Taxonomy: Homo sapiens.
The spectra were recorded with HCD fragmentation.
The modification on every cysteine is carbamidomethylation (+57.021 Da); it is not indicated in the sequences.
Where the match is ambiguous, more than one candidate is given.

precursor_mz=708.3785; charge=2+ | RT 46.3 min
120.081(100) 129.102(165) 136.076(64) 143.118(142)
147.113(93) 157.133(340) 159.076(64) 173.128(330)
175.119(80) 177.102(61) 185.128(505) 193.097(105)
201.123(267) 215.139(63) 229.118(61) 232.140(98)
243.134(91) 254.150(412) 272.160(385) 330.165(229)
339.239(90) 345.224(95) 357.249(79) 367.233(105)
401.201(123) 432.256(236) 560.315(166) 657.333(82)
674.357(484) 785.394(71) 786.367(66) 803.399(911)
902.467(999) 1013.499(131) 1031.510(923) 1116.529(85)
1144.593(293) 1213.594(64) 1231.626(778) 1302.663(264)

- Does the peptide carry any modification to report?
  Nope.

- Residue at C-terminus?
  G, glycine.

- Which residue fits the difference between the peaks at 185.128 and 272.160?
  The interval measures 87.032 and matches serine (S), residue mass 87.032.

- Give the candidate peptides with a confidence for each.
  1. IASLEVENQSLRG (prob. 0.99)

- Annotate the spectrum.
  {"a2": 157.133, "internal-AS": 159.076, "internal-SL-CO": 173.128, "b2": 185.128, "internal-SL": 201.123, "internal-LE-CO": 215.139, "internal-EV": 229.118, "y2": 232.140, "internal-LE": 243.134, "b3-H2O": 254.150, "b3": 272.160, "internal-SLE": 330.165, "y3": 345.224, "b4-H2O": 367.233, "internal-ASLE": 401.201, "y4": 432.256, "y5": 560.315, "y6-NH3": 657.333, "y6": 674.357, "y7-H2O": 785.394, "y7-NH3": 786.367, "y7": 803.399, "y8": 902.467, "y9-H2O": 1013.499, "y9": 1031.510, "y10": 1144.593, "y11": 1231.626, "y12": 1302.663}

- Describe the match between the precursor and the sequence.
  Using the theoretical m/z of 708.3781, one obtains an error of +0.6 ppm.

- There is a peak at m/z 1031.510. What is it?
  mz=1031.510; ion=y9; description=the last 9 residues (EVENQSLRG), charge 1+